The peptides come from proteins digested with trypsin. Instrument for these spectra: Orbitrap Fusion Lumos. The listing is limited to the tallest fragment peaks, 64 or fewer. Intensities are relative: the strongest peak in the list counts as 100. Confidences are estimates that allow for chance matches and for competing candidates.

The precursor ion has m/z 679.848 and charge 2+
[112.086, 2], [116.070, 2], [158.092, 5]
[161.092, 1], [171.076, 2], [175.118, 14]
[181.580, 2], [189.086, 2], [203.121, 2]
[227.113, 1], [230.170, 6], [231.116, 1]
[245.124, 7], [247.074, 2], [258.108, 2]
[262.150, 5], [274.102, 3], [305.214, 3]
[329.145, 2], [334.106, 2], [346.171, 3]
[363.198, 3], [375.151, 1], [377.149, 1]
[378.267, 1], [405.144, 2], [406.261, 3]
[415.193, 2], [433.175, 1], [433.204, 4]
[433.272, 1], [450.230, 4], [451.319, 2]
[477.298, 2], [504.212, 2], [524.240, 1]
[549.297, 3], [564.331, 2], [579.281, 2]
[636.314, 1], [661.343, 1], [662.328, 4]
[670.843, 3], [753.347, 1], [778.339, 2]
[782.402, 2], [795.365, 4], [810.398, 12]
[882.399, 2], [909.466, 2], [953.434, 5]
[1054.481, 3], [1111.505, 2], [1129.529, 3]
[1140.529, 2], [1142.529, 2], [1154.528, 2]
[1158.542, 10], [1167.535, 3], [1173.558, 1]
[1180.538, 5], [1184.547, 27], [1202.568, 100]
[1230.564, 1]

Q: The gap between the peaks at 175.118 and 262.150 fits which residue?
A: The peaks are 87.032 apart, matching serine (S) with residue mass 87.032.

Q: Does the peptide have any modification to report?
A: Yes. On the peptide: a TMTpro tag on the N-terminus.

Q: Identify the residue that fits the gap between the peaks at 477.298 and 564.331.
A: Difference 87.033, in line with serine (S) (residue mass 87.032).

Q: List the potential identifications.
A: [TMTpro]-TASDMVSTSR (confidence 0.99)

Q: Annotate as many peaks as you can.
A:
112.086,imm. R-NH3
158.092,y1-NH3+
175.118,y1+
245.124,y2-NH3+
262.150,y2+
274.102,internal ASD
305.214,intact tag
334.106,internal SDM
346.171,y3-NH3+
363.198,y3+
378.267,a1+
405.144,internal ASDM
406.261,b1+
433.175,internal SDMV
433.204,y4-NH3+
450.230,y4+
477.298,b2+
549.297,y5+
564.331,b3+
661.343,b4-H2O+
662.328,y6-H2O+
670.843,prec-H2O++
778.339,y7-NH3+
782.402,a5+
795.365,y7+
810.398,b5+
882.399,y8+
909.466,b6+
953.434,y9+